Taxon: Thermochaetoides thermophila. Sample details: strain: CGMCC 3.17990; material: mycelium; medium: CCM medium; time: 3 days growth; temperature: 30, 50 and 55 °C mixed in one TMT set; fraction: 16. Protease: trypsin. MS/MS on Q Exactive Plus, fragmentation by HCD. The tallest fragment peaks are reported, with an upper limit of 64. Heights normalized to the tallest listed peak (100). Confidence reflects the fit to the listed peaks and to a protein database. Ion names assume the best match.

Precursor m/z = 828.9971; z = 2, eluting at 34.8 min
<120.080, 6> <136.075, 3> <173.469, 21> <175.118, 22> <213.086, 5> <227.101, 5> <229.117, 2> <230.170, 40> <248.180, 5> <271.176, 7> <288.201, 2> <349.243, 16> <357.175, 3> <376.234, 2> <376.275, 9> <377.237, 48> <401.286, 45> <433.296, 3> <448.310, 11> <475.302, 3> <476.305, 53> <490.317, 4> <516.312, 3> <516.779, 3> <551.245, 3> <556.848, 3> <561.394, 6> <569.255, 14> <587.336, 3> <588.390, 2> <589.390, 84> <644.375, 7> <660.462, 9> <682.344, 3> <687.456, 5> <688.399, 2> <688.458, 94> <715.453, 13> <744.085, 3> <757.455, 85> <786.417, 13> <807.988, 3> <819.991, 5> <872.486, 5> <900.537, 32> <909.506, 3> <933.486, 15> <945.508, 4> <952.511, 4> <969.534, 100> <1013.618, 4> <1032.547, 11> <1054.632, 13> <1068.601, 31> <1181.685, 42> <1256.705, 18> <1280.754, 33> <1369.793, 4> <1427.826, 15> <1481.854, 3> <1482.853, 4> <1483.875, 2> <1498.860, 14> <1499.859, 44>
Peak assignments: imm F at 120.08, y1 at 175.12, internal PD at 213.09, internal DL at 229.12, cleaved tag at 230.17, y2-NH3 at 271.18, y2 at 288.20, a1 at 349.24, internal DLGA at 357.18, b1 at 377.24, y3 at 401.29, a2 at 448.31, b2 at 476.31, y4 at 516.31, a3 at 561.39, internal PDLGAD at 569.26, b3 at 589.39, y6 at 644.38, a4 at 660.46, b4 at 688.46, y7 at 757.46, prec-H2O^2 at 819.99, y8 at 872.49, b6 at 900.54, y9-NH3 at 952.51, y9 at 969.53, b7 at 1013.62, y10 at 1068.60, y11 at 1181.69, b10 at 1256.71, y12 at 1280.75, b11 at 1369.79
Putative peptide: [TMT6plex]-FVLVPDLGADLIR - near certain, 99%
Calculated mass: 1655.9813 Da
Mass error: -1.0 ppm
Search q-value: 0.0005
Source protein: Uncharacterized protein (CTHT_0040250, G0S8T3)
Organism: Chaetomium thermophilum
Precursor neutral mass: 1655.980 Da